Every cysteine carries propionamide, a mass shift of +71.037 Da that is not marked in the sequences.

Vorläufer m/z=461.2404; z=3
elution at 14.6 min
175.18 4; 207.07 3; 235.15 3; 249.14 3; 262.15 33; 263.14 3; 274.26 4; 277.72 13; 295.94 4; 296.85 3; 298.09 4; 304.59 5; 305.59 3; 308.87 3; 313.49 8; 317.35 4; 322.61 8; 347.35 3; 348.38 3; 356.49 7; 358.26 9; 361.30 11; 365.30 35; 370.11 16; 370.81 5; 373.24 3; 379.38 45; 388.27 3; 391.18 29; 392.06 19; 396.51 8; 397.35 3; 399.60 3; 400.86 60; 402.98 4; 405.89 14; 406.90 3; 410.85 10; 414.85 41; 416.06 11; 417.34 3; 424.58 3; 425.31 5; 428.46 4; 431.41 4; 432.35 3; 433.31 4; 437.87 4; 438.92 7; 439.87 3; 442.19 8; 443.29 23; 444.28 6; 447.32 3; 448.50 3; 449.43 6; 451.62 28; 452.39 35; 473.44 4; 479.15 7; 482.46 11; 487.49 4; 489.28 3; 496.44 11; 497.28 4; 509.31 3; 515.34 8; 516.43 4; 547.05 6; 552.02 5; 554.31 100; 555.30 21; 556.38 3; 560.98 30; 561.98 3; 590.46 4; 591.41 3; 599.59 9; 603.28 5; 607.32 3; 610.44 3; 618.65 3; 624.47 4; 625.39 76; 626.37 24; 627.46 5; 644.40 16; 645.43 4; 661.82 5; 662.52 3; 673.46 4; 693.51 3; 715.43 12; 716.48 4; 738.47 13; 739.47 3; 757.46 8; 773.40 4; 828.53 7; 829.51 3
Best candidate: RKTEELAYESR, probability 99%
Modified residues: none
Precursor mass error: -0.3 ppm
Backbone bonds with an ion: 7 of 10
Stretches of unproven order: R1-E4
Ion assignments: y1 = 175.18 | y2 = 262.15 | y3 = 391.18 | y4 = 554.31 | y4^2 = 277.72 | y5 = 625.39 | y5^2 = 313.49 | y6 = 738.47 | b4 = 515.34 | b5 = 644.40 | b6 = 757.46 | b6^2 = 379.38 | b7 = 828.53 | b7^2 = 414.85 | b8^2 = 496.44 | b9^2 = 560.98 | y3-H2O = 373.24 | b7-H2O^2 = 405.89 | a3 = 358.26 | y6^2 or b6-H2O^2 = 370.11 | b4 isotope = 516.43 | y4 isotope = 555.30 | y5 isotope = 626.37 | b5 isotope = 645.43 | b7 isotope = 829.51

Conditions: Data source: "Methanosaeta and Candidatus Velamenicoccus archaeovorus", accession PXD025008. Sample conditions: run type: fraction series; organism: Methanosaeta and Candidatus Velamenicoccus archaeovorus (enrichment culture); material: cells; medium: methanogenic medium with limonene as carbon source; extract: 10 000 S pellet (10kS cells); fraction: gel slice 04. The proteins underwent trypsin digestion. For these measurements the instrument was LTQ Orbitrap Velos and fragmentation was done by CID. Fragment tolerance: 0.5 m/z.